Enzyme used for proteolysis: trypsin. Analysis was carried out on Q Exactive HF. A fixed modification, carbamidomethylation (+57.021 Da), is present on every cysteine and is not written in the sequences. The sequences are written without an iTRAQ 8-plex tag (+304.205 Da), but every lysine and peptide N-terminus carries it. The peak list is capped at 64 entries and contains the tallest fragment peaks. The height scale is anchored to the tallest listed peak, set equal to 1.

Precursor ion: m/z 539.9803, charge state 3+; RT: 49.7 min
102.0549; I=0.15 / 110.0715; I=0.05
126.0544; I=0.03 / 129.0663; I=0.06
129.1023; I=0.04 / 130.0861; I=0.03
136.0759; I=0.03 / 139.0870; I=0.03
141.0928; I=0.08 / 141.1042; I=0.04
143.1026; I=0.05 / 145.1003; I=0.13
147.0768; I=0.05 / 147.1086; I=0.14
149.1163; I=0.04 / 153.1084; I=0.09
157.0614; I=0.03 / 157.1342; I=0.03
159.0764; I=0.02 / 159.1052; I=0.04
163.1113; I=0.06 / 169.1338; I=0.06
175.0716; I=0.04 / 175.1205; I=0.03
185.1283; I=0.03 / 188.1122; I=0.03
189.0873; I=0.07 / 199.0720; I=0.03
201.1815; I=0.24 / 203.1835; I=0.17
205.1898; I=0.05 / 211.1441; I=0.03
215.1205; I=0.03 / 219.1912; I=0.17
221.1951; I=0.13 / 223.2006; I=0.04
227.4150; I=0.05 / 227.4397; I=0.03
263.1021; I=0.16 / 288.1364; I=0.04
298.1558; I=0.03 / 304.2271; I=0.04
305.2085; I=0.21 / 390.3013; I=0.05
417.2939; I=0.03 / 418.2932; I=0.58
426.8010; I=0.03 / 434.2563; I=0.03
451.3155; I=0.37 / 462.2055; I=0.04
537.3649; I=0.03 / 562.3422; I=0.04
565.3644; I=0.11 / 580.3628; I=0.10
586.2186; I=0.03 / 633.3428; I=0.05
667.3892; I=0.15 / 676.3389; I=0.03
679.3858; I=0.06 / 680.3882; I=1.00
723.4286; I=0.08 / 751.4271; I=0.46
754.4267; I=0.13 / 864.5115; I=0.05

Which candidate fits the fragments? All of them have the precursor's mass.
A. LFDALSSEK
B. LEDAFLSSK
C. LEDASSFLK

Selected: A, LFDALSSEK. Count the b and y ions that match: 10 for A, 2 for B and 2 for C.

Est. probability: 99%
Assignments: 102.0549 imm(E) | 147.0768 int(SS-28) | 157.0614 int(SS-18) | 157.1342 int(AL-28) | 175.0716 int(SS) | 185.1283 int(AL) | 263.1021 int(FD) | 390.3013 a1 | 418.2932 b1 | 434.2563 y5^2 | 451.3155 y1 | 537.3649 a2 | 562.3422 y2-18 | 565.3644 b2 | 580.3628 y2 | 667.3892 y3 | 680.3882 b3 | 723.4286 a4 | 751.4271 b4 | 754.4267 y4 | 864.5115 b5